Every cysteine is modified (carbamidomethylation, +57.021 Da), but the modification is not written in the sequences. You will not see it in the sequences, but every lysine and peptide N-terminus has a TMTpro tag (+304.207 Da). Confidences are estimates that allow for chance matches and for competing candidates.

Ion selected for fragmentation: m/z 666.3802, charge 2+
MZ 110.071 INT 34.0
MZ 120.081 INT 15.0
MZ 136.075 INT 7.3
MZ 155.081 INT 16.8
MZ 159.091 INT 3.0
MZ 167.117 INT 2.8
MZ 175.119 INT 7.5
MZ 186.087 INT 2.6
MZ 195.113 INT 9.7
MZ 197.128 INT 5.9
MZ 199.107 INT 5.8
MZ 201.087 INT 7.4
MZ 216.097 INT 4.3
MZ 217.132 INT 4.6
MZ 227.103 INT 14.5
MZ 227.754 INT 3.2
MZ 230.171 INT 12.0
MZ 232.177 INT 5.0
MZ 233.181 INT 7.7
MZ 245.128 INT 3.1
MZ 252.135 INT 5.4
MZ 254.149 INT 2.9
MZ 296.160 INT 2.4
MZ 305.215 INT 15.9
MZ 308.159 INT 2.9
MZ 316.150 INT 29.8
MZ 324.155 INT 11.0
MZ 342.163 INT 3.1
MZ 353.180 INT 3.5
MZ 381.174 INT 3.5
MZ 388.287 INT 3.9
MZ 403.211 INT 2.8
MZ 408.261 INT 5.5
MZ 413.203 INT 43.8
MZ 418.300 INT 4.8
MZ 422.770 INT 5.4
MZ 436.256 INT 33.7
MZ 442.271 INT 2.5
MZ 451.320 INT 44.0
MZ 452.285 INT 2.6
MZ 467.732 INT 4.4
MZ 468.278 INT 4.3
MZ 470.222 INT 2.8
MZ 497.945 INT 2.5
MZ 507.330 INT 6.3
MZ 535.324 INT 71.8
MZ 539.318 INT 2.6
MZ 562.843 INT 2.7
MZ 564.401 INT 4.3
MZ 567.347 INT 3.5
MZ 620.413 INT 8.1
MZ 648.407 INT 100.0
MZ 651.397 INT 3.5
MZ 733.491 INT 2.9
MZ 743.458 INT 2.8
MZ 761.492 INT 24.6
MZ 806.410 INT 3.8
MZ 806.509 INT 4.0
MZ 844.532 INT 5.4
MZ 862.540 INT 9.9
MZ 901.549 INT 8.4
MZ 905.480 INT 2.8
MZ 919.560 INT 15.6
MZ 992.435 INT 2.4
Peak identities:
m/z 316.15: y3
m/z 413.20: y4
m/z 470.22: y5
m/z 436.26: b1
m/z 535.32: b2
m/z 648.41: b3
m/z 761.49: b4
m/z 862.54: b5
m/z 919.56: b6
m/z 201.09: y2-18
m/z 844.53: b5-18
m/z 901.55: b6-18
m/z 408.26: a1
m/z 507.33: a2
m/z 620.41: a3
m/z 155.08: int GP
m/z 167.12: int PP-28
m/z 195.11: int PP
m/z 199.11: int PE-28
m/z 227.10: int PE
m/z 252.14: int GPP
m/z 324.16: int PPE
m/z 353.18: int TGPP
m/z 381.17: int GPPE
m/z 305.22: whole tag
ID: MVIITGPPEA
Estimated confidence: firm
Lower-ranked matches: none in contention
Modifications: only the fixed ones | Theoretical neutral mass: 1330.7491 Da | Intensity explained: 66% | Cleavages seen: 7 of 9 | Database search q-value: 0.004 | Measured neutral mass: 1330.746 Da | Cleavage: one end was not made by the enzyme

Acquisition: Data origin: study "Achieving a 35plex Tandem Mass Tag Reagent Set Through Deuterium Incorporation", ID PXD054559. Species sampled: Homo sapiens. Sample details: material: cells. Protease: trypsin. How were the ions fragmented? By HCD.